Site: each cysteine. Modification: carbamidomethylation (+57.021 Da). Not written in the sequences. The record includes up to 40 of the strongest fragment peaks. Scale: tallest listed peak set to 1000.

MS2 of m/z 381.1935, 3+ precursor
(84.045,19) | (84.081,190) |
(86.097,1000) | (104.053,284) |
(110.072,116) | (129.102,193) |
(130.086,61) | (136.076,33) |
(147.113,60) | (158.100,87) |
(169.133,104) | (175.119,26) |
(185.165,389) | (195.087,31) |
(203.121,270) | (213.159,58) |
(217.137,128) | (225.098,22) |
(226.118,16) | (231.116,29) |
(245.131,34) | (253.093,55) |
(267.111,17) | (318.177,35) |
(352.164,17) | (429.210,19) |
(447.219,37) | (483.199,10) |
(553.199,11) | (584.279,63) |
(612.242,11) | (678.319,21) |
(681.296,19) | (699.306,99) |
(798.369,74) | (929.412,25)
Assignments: y1 (147.113), y3 (318.177), y4 (447.219), y5 (584.279), y6 (699.306), y7 (798.369), y8 (929.412), b2 (213.159), y1-H2O (129.102), y1-NH3 (130.086), y4-H2O (429.210), y6-H2O (681.296), a2 (185.165), int. MV-CO (203.121), int. IM-CO (217.137), int. DH-CO (225.098), int. MV (231.116), int. IM (245.131), int. DH (253.093), int. HE (267.111), int. VDH (352.164), int. MVDH (483.199), E-H2O immonium (84.045), K-NH3 immonium (84.081), L/I immonium (86.097), M immonium (104.053), H immonium (110.072)
Plausible peptides:
1. VIMVDHEGNK: confident
Calculated mass: 1140.5597 Da
Bond coverage: 7 of 9
Protein match: Phosphoglucosamine mutase (glmM, Q8X9L2)
Position in protein: 247-256
Neutral mass: 1140.559 Da
Residues the ladder does not order: V1-I2, G8-N9

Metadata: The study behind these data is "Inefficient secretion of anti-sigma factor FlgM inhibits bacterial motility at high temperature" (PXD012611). Sample: Escherichia coli. Experimental condition: run type: fraction series; material: cells; pool: peptides of all growth temperatures (37°C and 42°C); extract: high pH reversed-phase peptide fraction. The peptides result from digestion with trypsin. Which instrument? Q Exactive.